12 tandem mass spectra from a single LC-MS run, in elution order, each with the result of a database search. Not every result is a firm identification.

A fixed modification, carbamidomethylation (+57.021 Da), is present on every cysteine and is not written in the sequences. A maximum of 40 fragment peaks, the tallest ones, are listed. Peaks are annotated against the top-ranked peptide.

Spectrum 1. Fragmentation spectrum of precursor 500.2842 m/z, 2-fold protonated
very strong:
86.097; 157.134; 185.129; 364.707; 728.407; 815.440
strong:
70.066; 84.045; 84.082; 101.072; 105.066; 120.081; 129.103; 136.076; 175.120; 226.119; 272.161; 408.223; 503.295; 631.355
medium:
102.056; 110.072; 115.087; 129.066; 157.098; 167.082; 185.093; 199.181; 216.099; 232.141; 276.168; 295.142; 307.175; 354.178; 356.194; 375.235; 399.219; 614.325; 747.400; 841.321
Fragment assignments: 175.120 [y_1] | 276.168 [y_2] | 375.235 [y_3] | 503.295 [y_4] | 631.355 [y_5] | 728.407 [y_6] | 364.707 [y_6²⁺] | 815.440 [y_7] | 408.223 [y_7²⁺] | 185.129 [b_2] | 272.161 [b_3] | 614.325 [y_5-NH3] | 307.175 [y_5-H2O²⁺] | 356.194 [y_6-NH3²⁺] | 399.219 [y_7-H2O²⁺] | 157.134 [a_2] | 157.098 [SP-CO internal] | 167.082 [SP-H2O internal] | 185.093 [SP internal] | 226.119 [PQ internal] | 354.178 [PQQ internal] | 70.066 [immonium P] | 84.045 [immonium Q-NH3] | 86.097 [immonium L/I] | 101.072 [immonium Q]
What it could be:
1. ALSPQQVTR (prob. 99%)
Mods: none; Chemical formula: C42H74N14O14; Cleavages seen: 7 of 8; Observed mass: 998.554 Da; Residues the ladder does not order: A1-L2

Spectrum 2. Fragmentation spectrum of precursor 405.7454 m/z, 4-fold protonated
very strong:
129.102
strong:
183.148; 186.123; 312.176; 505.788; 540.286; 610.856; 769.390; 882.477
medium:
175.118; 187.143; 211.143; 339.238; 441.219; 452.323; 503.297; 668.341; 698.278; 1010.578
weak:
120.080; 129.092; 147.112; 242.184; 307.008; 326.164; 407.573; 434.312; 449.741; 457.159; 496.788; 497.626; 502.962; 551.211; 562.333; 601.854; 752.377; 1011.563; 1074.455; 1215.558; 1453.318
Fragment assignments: 175.118 [y_1] | 312.176 [y_2] | 441.219 [y_3] | 540.286 [y_4] | 668.341 [y_5] | 769.390 [y_6] | 882.477 [y_7] | 1010.578 [y_8] | 505.788 [y_8²⁺] | 562.333 [y_9²⁺] | 610.856 [y_10²⁺] | 407.573 [y_10³⁺] | 502.962 [y_13³⁺] | 326.164 [y_5-NH3²⁺] | 496.788 [y_8-H2O²⁺] | 601.854 [y_10-H2O²⁺] | 187.143 [a_2] | 183.148 [PI-CO internal] | 186.123 [GK internal] | 211.143 [PI internal] | 242.184 [IK internal] | 339.238 [KPI internal] | 452.323 [PIKL internal]
What it could be:
1. ITGKPIKLTQVEHR (prob. 99%)
Mods: none; Chemical formula: C72H126N22O20; Cleavages seen: 11 of 13; Observed mass: 1618.952 Da; Residues the ladder does not order: T2-K4

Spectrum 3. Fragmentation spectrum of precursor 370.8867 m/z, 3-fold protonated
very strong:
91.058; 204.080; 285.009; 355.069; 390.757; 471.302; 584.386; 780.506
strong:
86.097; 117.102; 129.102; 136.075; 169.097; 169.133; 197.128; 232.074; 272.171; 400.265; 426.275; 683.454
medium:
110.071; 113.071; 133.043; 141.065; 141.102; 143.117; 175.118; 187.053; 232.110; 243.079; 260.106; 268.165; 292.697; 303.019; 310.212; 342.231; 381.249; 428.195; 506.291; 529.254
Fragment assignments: 175.118 [y_1] | 584.386 [y_5] | 292.697 [y_5²⁺] | 506.291 [y_9²⁺] | 197.128 [b_2] | 310.212 [b_3] | 169.133 [a_2] | 268.165 [PIG internal] | 428.195 [PIGC internal] | 86.097 [immonium L/I] | 133.043 [immonium C(cam)]
What it could be:
1. VPIGCPAKLR (prob. 98%)
Mods: only the fixed ones; Chemical formula: C49H87N15O12S; Cleavages seen: 5 of 9; Observed mass: 1109.638 Da; Residues the ladder does not order: G4-C5, P6-L9

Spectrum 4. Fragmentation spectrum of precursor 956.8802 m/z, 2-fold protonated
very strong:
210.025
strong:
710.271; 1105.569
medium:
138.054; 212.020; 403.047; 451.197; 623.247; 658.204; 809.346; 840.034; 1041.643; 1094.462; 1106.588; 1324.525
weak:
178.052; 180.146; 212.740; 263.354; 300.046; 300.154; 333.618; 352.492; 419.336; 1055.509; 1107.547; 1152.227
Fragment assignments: 451.197 [y_4] | 623.247 [y_6] | 710.271 [y_7] | 809.346 [y_8] | 1094.462 [y_11] | 1324.525 [y_13] | 300.154 [b_3]
What it could be:
1. LGEECDDGDLVSGDGCSK (prob. 90%)
Mods: only the fixed ones; Chemical formula: C73H117N21O35S2; Cleavages seen: 7 of 17; Observed mass: 1911.746 Da; Residues the ladder does not order: L1-E3, E4-C5, G8-L10, G13-D14, G15-K18

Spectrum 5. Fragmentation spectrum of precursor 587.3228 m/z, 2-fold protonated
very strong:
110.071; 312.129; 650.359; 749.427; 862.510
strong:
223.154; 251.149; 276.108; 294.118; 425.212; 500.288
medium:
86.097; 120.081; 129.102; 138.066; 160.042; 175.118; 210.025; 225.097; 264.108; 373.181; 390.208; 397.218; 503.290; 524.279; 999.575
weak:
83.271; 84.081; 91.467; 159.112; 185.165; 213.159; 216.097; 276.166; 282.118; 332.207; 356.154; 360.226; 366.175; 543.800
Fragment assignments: 175.118 [y_1] | 276.166 [y_2] | 390.208 [y_3] | 503.290 [y_4] | 650.359 [y_5] | 749.427 [y_6] | 862.510 [y_7] | 999.575 [y_8] | 500.288 [y_8²⁺] | 543.800 [y_9²⁺] | 312.129 [b_3] | 425.212 [b_4] | 524.279 [b_5] | 373.181 [y_3-NH3] | 294.118 [b_3-H2O] | 397.218 [a_4] | 185.165 [LV-CO internal] | 213.159 [LV internal] | 216.097 [NT internal] | 223.154 [HL-CO internal] | 225.097 [SH internal] | 251.149 [HL internal] | 360.226 [LVF internal] | 86.097 [immonium L/I] | 110.071 [immonium H] | 120.081 [immonium F]
What it could be:
1. SSHLVFINTR (prob. 99%)
Mods: none; Chemical formula: C52H84N16O15; Cleavages seen: 9 of 9; Observed mass: 1172.631 Da; Residues the ladder does not order: none

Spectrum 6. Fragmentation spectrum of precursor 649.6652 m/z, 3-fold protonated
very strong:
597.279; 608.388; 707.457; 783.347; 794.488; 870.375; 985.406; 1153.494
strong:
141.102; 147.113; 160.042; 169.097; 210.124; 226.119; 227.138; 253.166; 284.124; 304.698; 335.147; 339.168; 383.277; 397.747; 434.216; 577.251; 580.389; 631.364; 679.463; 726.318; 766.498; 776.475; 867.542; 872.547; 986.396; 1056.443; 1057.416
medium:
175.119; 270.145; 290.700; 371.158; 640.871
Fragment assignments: 175.119 [y_1] | 335.147 [y_2] | 434.216 [y_3] | 597.279 [y_4] | 726.318 [y_5] | 783.347 [y_6] | 870.375 [y_7] | 985.406 [y_8] | 1056.443 [y_9] | 1153.494 [y_10] | 577.251 [y_10²⁺] | 383.277 [b_3] | 608.388 [b_5] | 304.698 [b_5²⁺] | 707.457 [b_6] | 794.488 [b_7] | 397.747 [b_7²⁺] | 253.166 [b_2-NH3] | 776.475 [b_7-H2O] | 580.389 [a_5] | 679.463 [a_6] | 766.498 [a_7] | 141.102 [PA-CO internal] | 169.097 [PA internal] | 226.119 [PQ internal] | 284.124 [PAD internal] | 371.158 [SPAD internal]
What it could be:
1. LRLPQVSPADSGEYVCR (prob. 99%)
Mods: only the fixed ones; Chemical formula: C83H135N25O27S; Cleavages seen: 13 of 16; Observed mass: 1945.974 Da; Residues the ladder does not order: L1-L3, P4-Q5

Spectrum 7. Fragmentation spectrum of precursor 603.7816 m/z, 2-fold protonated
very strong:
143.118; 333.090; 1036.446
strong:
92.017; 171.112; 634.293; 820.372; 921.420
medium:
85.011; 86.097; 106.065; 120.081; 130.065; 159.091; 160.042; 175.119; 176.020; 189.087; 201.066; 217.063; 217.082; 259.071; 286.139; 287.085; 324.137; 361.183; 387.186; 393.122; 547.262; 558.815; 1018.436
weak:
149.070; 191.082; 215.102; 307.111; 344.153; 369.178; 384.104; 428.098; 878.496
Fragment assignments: 175.119 [y_1] | 361.183 [y_3] | 547.262 [y_4] | 634.293 [y_5] | 820.372 [y_6] | 921.420 [y_7] | 1036.446 [y_8] | 171.112 [b_2] | 286.139 [b_3] | 387.186 [b_4] | 344.153 [y_3-NH3] | 1018.436 [y_8-H2O] | 369.178 [b_4-H2O] | 143.118 [a_2] | 189.087 [DT-CO internal] | 215.102 [VD internal] | 217.082 [DT internal] | 159.091 [immonium W]
What it could be:
1. AVDTWSWGER (prob. 99%)
Mods: none; Chemical formula: C54H75N15O17; Cleavages seen: 7 of 9; Observed mass: 1205.549 Da; Residues the ladder does not order: A1-V2, G8-E9

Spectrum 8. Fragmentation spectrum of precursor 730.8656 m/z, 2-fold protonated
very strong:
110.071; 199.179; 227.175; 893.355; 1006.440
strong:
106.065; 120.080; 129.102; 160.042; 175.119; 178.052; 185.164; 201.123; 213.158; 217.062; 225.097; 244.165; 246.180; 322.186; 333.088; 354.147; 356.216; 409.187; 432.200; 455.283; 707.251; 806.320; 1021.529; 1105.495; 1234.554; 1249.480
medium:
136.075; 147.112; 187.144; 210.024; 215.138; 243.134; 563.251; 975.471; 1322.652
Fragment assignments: 175.119 [y_1] | 432.200 [y_3] | 707.251 [y_5] | 806.320 [y_6] | 893.355 [y_7] | 1006.440 [y_8] | 1105.495 [y_9] | 1234.554 [y_10] | 227.175 [b_2] | 356.216 [b_3] | 455.283 [b_4] | 199.179 [a_2] | 185.164 [VI-CO internal] | 201.123 [IS internal] | 213.158 [VI internal] | 215.138 [LE-CO internal] | 243.134 [LE internal]
What it could be:
1. LLEVISVCDCPR (prob. 99%)
Mods: only the fixed ones; Chemical formula: C61H105N17O20S2; Cleavages seen: 8 of 11; Observed mass: 1459.717 Da; Residues the ladder does not order: C8-D9, C10-P11

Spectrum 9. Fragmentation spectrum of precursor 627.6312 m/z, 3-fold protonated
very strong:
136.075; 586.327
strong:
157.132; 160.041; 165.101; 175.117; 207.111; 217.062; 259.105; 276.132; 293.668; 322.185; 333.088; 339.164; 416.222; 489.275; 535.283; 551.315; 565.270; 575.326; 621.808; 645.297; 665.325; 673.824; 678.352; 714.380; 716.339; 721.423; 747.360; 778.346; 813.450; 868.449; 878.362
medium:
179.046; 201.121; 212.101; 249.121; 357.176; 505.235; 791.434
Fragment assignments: 551.315 [y_4] | 721.423 [y_6] | 868.449 [y_7] | 621.808 [y_10²⁺] | 665.325 [y_11²⁺] | 276.132 [b_2] | 259.105 [b_2-NH3] | 136.075 [immonium Y]
What it could be:
1. FQEFSPNYM(+15.99)GLEFKK (prob. 90%)
Mods: oxidation on M9; Chemical formula: C88H125N19O25S; Cleavages seen: 6 of 14; Observed mass: 1879.872 Da; Residues the ladder does not order: F1-Q2, E3-F4, P6-Y8, G10-L11, E12-K15

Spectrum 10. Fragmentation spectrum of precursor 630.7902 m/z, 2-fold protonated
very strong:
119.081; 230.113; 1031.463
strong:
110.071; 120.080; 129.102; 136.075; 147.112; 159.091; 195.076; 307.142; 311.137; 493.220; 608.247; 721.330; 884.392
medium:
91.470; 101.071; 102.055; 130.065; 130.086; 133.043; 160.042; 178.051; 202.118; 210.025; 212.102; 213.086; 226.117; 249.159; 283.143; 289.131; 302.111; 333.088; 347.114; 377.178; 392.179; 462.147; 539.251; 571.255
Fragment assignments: 147.112 [y_1] | 307.142 [y_2] | 493.220 [y_3] | 608.247 [y_4] | 721.330 [y_5] | 884.392 [y_6] | 1031.463 [y_7] | 230.113 [b_2] | 377.178 [b_3] | 129.102 [y_1-H2O] | 130.086 [y_1-NH3] | 289.131 [y_2-H2O] | 571.255 [y_8-H2O²⁺] | 212.102 [b_2-H2O] | 213.086 [b_2-NH3] | 202.118 [a_2] | 283.143 [FY-CO internal] | 302.111 [DW internal] | 311.137 [FY internal] | 347.114 [WC internal] | 392.179 [YID internal] | 539.251 [FYID internal] | 101.071 [immonium Q] | 120.080 [immonium F] | 133.043 [immonium C(cam)] | 136.075 [immonium Y] | 159.091 [immonium W]
What it could be:
1. TQFYIDWCK (prob. 99%)
Mods: only the fixed ones; Chemical formula: C59H81N13O16S; Cleavages seen: 7 of 8; Observed mass: 1259.566 Da; Residues the ladder does not order: T1-Q2

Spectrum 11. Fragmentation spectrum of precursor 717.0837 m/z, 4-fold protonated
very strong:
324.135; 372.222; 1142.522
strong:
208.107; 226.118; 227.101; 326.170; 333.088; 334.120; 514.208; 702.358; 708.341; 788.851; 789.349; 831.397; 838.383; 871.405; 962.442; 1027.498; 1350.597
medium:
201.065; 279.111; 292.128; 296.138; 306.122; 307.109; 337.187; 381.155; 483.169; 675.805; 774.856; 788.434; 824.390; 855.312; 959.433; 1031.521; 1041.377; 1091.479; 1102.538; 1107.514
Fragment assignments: 372.222 [y_3] | 702.358 [y_6] | 831.397 [y_7] | 962.442 [y_8] | 1091.479 [y_9] | 1350.597 [b_11] | 675.805 [b_11²⁺] | 788.851 [b_13²⁺] | 838.383 [b_14²⁺] | 326.170 [PEV internal] | 789.349 [b_13²⁺ 13C]
What it could be:
1. NNKDTNKYEGWPEVVEMEGCIPQK (prob. 90%)
Mods: only the fixed ones; Chemical formula: C123H189N33O42S2; Cleavages seen: 8 of 23; Observed mass: 2864.306 Da; Residues the ladder does not order: N1-W11, P12-E13, G19-I21, P22-K24

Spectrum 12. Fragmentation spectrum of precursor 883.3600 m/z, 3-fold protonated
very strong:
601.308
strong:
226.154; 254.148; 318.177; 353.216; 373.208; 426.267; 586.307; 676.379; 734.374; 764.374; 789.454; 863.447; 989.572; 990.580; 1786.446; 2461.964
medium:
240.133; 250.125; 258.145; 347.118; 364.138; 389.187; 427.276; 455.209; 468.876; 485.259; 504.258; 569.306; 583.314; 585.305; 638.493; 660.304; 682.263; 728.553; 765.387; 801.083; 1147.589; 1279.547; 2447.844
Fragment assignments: 318.177 [y_3] | 504.258 [y_4] | 601.308 [y_5] | 764.374 [y_6] | 863.447 [y_7]
What it could be:
1. QCETSMDGEAGLCWCVYPWNGK (prob. 60%)
Observed mass: 2647.058 Da

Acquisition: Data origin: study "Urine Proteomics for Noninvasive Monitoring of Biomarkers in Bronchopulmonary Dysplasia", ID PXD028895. Sample origin: Homo sapiens. 50 µL urine processed by MStern Blotting (PVDF membrane-based 96-well digestion); LC-MS/MS on Q Exactive with data-dependent acquisition. Conditions of this sample: material: urine; time: within 72 hours of birth; extract: MStern Blotting tryptic digest. Cleavage enzyme: trypsin. The measurements used Q Exactive as the mass spectrometer and HCD for fragmentation.